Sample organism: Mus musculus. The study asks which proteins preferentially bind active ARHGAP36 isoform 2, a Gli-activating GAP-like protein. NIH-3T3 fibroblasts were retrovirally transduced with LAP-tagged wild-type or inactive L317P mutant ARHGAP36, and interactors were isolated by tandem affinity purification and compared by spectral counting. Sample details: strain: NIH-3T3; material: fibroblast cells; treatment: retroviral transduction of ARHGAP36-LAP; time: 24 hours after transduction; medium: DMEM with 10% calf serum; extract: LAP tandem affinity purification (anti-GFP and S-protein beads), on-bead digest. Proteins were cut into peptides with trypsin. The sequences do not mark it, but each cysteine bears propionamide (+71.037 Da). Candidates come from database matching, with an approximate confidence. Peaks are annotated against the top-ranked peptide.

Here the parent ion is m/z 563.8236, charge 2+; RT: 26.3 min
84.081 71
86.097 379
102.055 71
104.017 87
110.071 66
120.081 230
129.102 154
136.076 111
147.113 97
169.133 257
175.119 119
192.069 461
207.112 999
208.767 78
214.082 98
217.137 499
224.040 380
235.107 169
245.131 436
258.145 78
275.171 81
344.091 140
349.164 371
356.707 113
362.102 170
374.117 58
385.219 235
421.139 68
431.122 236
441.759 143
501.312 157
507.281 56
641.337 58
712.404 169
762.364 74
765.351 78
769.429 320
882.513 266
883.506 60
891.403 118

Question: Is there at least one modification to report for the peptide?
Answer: No modifications to list.

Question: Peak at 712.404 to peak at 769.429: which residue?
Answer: gap=57.025; residue=glycine (G); residue mass=57.021

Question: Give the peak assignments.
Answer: 147.113 (y1), 501.312 (y4), 712.404 (y6), 356.707 (y6^2), 769.429 (y7), 385.219 (y7^2), 882.513 (y8), 441.759 (y8^2), 507.281 (y9^2), 245.131 (b2), 129.102 (y1-H2O), 217.137 (a2), 84.081 (immonium K-NH3), 86.097 (immonium L/I)

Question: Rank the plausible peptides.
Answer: LMLGPNPTRK, almost certain, 99%

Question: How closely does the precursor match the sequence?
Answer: With a calculated m/z of 563.8237, the error comes to -0.2 ppm.